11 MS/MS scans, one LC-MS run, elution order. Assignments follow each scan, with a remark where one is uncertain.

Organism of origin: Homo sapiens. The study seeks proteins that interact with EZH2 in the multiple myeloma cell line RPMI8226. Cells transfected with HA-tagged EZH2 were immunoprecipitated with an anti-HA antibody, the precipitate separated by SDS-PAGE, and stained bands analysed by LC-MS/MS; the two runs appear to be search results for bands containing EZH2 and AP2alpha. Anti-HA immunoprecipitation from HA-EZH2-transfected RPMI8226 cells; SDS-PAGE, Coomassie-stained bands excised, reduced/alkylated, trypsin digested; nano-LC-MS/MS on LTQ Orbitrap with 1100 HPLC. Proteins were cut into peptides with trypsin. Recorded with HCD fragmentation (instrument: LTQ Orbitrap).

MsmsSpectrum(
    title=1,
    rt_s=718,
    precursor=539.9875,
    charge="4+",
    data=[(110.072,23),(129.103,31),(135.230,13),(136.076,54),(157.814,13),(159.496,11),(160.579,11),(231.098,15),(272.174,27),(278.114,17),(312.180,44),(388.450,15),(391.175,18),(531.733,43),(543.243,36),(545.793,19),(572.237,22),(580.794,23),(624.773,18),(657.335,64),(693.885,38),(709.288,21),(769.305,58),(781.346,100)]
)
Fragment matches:
781.35  y6
136.08  Y immonium
543.24  b10 2+
272.17  y2
110.07  H immonium
572.24  b6
709.29  b7
624.77  b11 2+
391.18  y6 2+
278.11  int(YN)
Peptide: KDGSSN[Ammonia-loss]HVYNYQPC[Carbamidomethyl]DHPR
How sure: less likely, 25%
Alternative assignments: KDGSSNHVYN[Ammonia-loss]YQPC[Carbamidomethyl]DHPR (less likely, 10%)
Positional isomers that this scan does not fully resolve.

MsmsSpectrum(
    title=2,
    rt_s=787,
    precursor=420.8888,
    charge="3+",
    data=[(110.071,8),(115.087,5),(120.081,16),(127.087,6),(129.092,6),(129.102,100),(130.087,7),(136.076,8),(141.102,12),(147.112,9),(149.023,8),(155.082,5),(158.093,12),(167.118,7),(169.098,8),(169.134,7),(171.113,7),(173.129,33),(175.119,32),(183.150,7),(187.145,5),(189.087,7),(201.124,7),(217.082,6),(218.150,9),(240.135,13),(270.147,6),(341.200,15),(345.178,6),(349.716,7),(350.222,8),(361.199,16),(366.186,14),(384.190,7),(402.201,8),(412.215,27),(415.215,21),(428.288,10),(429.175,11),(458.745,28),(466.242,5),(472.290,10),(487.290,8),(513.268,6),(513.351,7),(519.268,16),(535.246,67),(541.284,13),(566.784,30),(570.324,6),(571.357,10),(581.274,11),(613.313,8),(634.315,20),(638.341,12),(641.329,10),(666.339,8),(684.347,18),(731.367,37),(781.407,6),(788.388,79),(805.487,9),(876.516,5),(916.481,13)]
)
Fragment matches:
788.39  y6
535.25  y3
731.37  y5
175.12  y1
566.78  y9 2+
458.75  y7 2+
415.22  precursor-NH3 3+
634.32  y4
361.20  y2
366.19  y5 2+
916.48  y7
158.09  y1-NH3
402.20  int(SEKG)
189.09  int(SE-CO)
127.09  int(GP-CO)
345.18  b3
217.08  int(SE)
513.27  b5-NH3
155.08  int(GP)
Peptide: KSEKGPVC[Propionamide]WR
How sure: highly likely, 90%
Precursor error: +0.1 ppm | From protein: Histone-lysine N-methyltransferase EZH2 (EZH2, Q15910) | Protein's organism: Homo sapiens | Order taken from the database: S2-E3

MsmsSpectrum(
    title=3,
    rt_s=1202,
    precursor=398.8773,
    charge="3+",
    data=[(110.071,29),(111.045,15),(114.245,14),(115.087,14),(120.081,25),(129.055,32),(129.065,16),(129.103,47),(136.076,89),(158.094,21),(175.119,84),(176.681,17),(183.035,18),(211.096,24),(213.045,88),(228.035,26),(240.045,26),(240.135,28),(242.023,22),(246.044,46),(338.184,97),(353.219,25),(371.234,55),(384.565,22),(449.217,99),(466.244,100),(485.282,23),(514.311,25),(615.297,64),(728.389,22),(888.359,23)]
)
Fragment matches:
466.24  y3
449.22  y3-NH3
338.18  y2
136.08  Y immonium
175.12  y1
615.30  b5
371.23  b3
240.14  b2-H2O
353.22  b3-H2O
728.39  b6
158.09  y1-NH3
Peptide: KEIEDLQYR picked at isotope +1
How sure: almost certain, 99%
From protein: RPA-related protein RADX (RADX, Q6NSI4) | Protein's organism: Homo sapiens | Order taken from the database: K1-I3, E4-D5

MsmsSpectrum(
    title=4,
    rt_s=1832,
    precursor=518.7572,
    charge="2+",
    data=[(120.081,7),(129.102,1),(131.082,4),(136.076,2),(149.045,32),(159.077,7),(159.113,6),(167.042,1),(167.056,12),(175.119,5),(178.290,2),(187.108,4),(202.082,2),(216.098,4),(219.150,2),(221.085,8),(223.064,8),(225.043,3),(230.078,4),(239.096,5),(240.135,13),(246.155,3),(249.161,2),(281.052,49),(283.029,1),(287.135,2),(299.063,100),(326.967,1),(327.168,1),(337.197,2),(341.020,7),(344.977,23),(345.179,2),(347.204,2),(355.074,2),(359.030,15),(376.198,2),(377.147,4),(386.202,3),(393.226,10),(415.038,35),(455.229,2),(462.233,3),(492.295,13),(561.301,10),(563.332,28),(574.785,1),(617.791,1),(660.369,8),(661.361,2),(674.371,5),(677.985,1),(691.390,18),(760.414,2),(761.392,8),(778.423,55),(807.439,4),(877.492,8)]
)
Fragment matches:
561.30  y5
660.37  y6
120.08  F immonium
175.12  y1
807.44  y7
230.08  b2
377.15  b3
462.23  y4
347.20  y3
202.08  a2
Peptide: NDFVVDATR
How sure: highly likely, 90%
Precursor error: +1.3 ppm | Specificity: one end was not made by the enzyme | Order taken from the database: N1-D2, A7-T8

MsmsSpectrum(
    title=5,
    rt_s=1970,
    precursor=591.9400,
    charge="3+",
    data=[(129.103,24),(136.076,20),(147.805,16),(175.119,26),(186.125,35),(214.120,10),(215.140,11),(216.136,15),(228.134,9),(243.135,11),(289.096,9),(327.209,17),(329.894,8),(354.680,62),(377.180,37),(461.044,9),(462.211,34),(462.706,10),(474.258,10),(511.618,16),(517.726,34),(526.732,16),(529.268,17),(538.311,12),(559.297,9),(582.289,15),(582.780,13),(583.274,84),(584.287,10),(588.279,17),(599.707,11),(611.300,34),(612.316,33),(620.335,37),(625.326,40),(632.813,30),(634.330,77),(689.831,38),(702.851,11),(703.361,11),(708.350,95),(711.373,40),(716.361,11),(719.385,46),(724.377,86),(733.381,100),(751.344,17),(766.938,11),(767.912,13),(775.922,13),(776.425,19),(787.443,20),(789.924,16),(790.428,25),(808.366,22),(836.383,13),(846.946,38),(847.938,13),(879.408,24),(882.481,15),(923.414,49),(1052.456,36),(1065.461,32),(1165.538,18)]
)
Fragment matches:
708.35  y6
354.68  y6 2+
611.30  y5
1065.46  b10
175.12  y1
879.41  b8
808.37  b7
136.08  Y immonium
588.28  b5
751.34  b6
Peptide: SSRQEYGAADPGFTMR picked at isotope +1
How sure: highly likely, 90%
From protein: Leucine-rich repeat and calponin homology domain-containing protein 2 (LRCH2, Q5VUJ6) | Protein's organism: Homo sapiens | Order taken from the database: S1-E5, A9-D10, G12-M15

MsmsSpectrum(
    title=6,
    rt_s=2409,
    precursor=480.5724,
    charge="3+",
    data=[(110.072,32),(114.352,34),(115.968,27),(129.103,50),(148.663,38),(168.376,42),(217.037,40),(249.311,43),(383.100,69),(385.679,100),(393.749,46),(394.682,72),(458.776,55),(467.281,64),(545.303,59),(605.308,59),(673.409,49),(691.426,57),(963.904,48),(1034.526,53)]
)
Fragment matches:
467.28  y7 2+
545.30  y4
673.41  y5
393.75  y6 2+
Peptide: EDTC[Carbamidomethyl]FLKEQLR picked at isotope +1
How sure: highly likely, 90%
From protein: Tax1-binding protein 1 (TAX1BP1, Q86VP1) | Protein's organism: Homo sapiens | Order taken from the database: E1-C4, E8-R11

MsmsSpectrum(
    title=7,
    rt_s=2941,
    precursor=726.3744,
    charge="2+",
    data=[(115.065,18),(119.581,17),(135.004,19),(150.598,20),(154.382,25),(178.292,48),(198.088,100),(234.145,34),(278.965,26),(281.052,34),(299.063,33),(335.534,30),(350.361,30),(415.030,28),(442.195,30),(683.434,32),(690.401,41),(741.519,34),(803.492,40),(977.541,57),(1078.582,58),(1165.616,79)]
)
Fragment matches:
198.09  b3-H2O
1165.62  y10
1078.58  y9
977.54  y8
690.40  y6
803.49  y7
234.15  y2
Peptide: GSAASTC[Propionamide]ILTIESK
How sure: about even, 40%

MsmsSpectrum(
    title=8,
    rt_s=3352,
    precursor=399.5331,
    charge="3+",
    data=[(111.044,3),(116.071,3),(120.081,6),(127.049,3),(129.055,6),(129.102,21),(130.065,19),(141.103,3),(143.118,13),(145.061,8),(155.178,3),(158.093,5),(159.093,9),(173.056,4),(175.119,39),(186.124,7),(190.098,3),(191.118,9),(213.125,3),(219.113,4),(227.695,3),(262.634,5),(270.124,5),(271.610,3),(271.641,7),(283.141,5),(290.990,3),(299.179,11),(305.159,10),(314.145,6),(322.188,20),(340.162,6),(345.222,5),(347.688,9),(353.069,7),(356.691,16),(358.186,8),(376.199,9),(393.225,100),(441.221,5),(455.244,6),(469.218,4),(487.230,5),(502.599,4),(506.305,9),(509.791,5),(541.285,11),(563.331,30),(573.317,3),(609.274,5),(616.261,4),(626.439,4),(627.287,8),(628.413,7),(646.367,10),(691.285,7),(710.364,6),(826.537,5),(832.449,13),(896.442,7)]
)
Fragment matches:
393.23  y3
175.12  y1
563.33  y5
322.19  y2
832.45  y7-CH4SO
541.29  y9 2+
646.37  y6-CH4SO
305.16  y2-NH3
191.12  int(AF-CO)
159.09  W immonium
506.31  y4
376.20  y3-NH3
627.29  b6-CH4SO
145.06  a2
186.12  int(GK)
896.44  y7
691.29  b6
120.08  F immonium
710.36  y6
487.23  b4
158.09  y1-NH3
283.14  b3-H2O
219.11  int(AF)
469.22  b4-H2O
616.26  b5-H2O
173.06  b2
Peptide: N[Deamidated]GKWM[Oxidation]GIAFR
How sure: almost certain, 99%
Precursor error: -2.8 ppm | From protein: Heterogeneous nuclear ribonucleoprotein U-like protein 1 (HNRNPUL1, Q9BUJ2) | Protein's organism: Homo sapiens | Order taken from the database: none

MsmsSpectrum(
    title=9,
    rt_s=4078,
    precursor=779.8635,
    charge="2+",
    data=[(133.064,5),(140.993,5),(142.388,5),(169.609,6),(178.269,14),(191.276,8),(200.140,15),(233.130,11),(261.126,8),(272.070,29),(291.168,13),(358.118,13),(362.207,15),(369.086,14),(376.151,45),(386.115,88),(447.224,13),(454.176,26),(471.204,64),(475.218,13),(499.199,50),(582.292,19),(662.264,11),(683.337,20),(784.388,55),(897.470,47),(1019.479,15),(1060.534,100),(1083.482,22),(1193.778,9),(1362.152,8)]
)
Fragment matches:
1060.53  y10
386.12  b3
471.20  a4
784.39  y8
499.20  b4
897.47  y9
272.07  b2
683.34  y7
582.29  y6
362.21  y4
369.09  b3-NH3
291.17  y3
358.12  a3
662.26  b5
Peptide: C[Carbamidomethyl]Q[Ammonia-loss]NIYLTTGYAGSK
How sure: about even, 45%
Alternative assignments: C[Carbamidomethyl]QN[Ammonia-loss]IYLTTGYAGSK (less likely, 25%)
Positional isomers that this scan does not fully resolve.

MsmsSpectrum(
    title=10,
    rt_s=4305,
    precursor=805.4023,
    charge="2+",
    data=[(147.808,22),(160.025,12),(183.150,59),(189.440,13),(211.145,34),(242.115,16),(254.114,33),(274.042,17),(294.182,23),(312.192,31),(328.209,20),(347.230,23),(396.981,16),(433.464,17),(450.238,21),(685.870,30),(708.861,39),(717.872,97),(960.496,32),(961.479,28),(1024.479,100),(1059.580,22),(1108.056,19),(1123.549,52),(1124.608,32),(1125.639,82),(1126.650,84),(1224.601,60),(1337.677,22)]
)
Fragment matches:
1024.48  y8
717.87  y12 2+
1224.60  y10
183.15  int(PL-CO)
1123.55  y9
708.86  y12-H2O 2+
211.15  int(PL)
254.11  b3-H2O
312.19  int(PLT)
685.87  y12-CH4SO 2+
294.18  int(PLT-H2O)
347.23  y3
1337.68  y11
Peptide: SSPLTVTM[Oxidation]DWQSIK picked at isotope +1
How sure: highly likely, 85%
From protein: DNA helicase MCM8 (MCM8, Q9UJA3) | Protein's organism: Homo sapiens | Order taken from the database: T7-Q11, S12-K14

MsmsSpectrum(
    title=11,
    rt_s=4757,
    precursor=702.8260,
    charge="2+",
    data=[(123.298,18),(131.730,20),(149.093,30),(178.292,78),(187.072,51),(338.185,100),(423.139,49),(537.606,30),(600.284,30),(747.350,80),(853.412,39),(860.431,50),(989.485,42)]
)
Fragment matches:
338.19  y2
747.35  y5
187.07  int(GE)
860.43  y6
989.49  y7
600.28  y4
Peptide: QTGEELFFDYR
How sure: almost certain, 99%
Precursor error: +1.2 ppm | From protein: Histone-lysine N-methyltransferase EZH2 (EZH2, Q15910) | Protein's organism: Homo sapiens | Specificity: one end was not made by the enzyme | Order taken from the database: Q1-E4, F8-D9, Y10-R11